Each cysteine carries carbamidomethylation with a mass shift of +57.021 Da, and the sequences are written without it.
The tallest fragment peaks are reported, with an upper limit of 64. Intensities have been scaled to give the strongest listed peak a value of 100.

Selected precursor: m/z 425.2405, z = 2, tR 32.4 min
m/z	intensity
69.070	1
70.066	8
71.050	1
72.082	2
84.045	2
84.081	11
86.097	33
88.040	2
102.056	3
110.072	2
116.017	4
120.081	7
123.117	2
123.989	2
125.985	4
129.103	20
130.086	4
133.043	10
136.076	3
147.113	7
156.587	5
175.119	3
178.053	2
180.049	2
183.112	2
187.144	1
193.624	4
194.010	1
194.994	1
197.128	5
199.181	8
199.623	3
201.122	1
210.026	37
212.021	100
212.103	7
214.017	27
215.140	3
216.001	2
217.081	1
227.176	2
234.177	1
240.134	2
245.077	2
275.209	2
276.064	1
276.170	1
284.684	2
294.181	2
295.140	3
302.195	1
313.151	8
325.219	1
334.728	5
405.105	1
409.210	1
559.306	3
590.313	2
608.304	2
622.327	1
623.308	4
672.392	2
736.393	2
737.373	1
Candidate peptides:
1) ILEM(ox)SIK (uncertain)
Measured neutral mass: 848.466 Da
Fragment assignments:
69.070	1	?
70.066	8	?
71.050	1	?
72.082	2	?
84.045	2	imm(E-H2O)
84.081	11	imm(K-NH3)
86.097	33	imm(L/I)
88.040	2	?
102.056	3	imm(E)
110.072	2	?
116.017	4	?
120.081	7	?
123.117	2	?
123.989	2	?
125.985	4	?
129.103	20	y1-H2O
130.086	4	y1-NH3
133.043	10	?
136.076	3	?
147.113	7	y1
156.587	5	?
175.119	3	?
178.053	2	?
180.049	2	?
183.112	2	?
187.144	1	?
193.624	4	?
194.010	1	?
194.994	1	?
197.128	5	?
199.181	8	a2
199.623	3	?
201.122	1	?
210.026	37	?
212.021	100	?
212.103	7	?
214.017	27	?
215.140	3	?
216.001	2	?
217.081	1	?
227.176	2	b2
234.177	1	?
240.134	2	?
245.077	2	?
275.209	2	?
276.064	1	?
276.170	1	?
284.684	2	?
294.181	2	?
295.140	3	?
302.195	1	?
313.151	8	?
325.219	1	?
334.728	5	?
405.105	1	?
409.210	1	?
559.306	3	y5-CH4SO
590.313	2	?
608.304	2	?
622.327	1	?
623.308	4	y5
672.392	2	y6-CH4SO
736.393	2	y6
737.373	1	?

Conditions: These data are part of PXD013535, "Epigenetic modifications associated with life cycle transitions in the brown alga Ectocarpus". The sample material stems from Ectocarpus siliculosus. Sample conditions: strain: Ec32; material: histones from isolated nuclei; extract: acid-extracted histones, SDS-PAGE gel band, protease digest. The protease here was trypsin. The spectra come from Q Exactive HF-X, and fragmentation was by HCD.